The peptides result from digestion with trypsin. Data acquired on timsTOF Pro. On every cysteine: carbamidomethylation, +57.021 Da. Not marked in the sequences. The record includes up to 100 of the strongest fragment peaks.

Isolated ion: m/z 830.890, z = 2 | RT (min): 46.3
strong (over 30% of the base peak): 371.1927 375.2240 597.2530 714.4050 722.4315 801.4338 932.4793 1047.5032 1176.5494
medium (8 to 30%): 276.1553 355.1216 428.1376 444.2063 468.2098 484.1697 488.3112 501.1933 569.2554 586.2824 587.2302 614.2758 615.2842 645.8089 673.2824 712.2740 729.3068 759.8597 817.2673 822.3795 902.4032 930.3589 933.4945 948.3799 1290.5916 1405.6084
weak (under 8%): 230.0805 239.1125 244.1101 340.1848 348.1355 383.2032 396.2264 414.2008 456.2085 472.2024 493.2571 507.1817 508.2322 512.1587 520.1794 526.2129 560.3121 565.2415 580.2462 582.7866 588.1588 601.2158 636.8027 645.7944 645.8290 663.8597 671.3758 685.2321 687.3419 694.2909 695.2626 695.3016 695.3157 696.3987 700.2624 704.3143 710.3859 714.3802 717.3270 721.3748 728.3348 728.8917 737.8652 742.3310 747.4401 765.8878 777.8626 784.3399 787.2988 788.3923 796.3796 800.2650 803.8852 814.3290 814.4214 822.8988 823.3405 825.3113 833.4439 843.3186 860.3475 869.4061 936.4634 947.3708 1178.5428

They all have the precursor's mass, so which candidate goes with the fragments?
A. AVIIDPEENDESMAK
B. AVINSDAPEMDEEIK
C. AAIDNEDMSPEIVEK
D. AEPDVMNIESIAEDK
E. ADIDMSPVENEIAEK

AAIDNEDMSPEIVEK, option C.

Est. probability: 0.99
Annotation:
| m/z | ion |
|---|---|
| 276.1553 | y2 |
| 340.1848 | internal PEI |
| 371.1927 | b4 |
| 375.2240 | y3 |
| 414.2008 | internal AIDN |
| 468.2098 | b5-NH3 |
| 472.2024 | internal IDNE |
| 488.3112 | y4 |
| 586.2824 | a6 |
| 597.2530 | b6-NH3 |
| 614.2758 | b6 |
| 636.8027 | y11-H2O++ |
| 645.7944 | y11++ |
| 696.3987 | y6-H2O |
| 712.2740 | b7-NH3 |
| 714.4050 | y6 |
| 729.3068 | b7 |
| 759.8597 | y13++ |
| 801.4338 | y7 |
| 822.3795 | parent-NH3++ |
| 843.3186 | b8-NH3 |
| 860.3475 | b8 |
| 930.3589 | b9-NH3 |
| 932.4793 | y8 |
| 947.3708 | b9 |
| 1047.5032 | y9 |
| 1176.5494 | y10 |
| 1290.5916 | y11 |
| 1405.6084 | y12 |